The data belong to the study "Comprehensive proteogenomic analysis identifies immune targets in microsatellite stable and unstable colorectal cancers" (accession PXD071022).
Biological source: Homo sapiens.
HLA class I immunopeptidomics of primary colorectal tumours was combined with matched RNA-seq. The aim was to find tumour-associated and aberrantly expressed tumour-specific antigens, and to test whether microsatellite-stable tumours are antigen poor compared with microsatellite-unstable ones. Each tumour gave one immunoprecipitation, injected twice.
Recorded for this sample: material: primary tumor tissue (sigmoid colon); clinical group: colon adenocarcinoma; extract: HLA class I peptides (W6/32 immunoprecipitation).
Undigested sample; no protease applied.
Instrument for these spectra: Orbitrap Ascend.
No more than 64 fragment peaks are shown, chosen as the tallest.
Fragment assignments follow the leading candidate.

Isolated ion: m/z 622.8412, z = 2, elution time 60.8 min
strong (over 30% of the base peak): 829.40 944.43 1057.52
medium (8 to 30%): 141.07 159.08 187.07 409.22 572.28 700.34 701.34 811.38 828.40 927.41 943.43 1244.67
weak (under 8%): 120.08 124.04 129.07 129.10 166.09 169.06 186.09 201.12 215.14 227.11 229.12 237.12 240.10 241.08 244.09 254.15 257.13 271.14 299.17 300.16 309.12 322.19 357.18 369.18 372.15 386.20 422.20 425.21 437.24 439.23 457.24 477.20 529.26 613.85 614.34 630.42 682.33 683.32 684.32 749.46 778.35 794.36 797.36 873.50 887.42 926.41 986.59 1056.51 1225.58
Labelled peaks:
630.42	y5
873.50	y7
986.59	y8
241.08	b2-H2O
613.85	precursor-H2O(2+)
614.34	precursor-NH3(2+)
1244.67	precursor
Suggested sequence: EELQDIKEKI
Reliability: favoured
Measured neutral mass: 1243.668 Da
Likely co-fragmented peptide: GEIDQQYSRF (2+), giving y1 166.09, b2 187.07, b3 300.16, y2 322.19, y3 409.22, y4 572.28, y5 700.34, y6 828.40, y7 943.43, y8 1056.51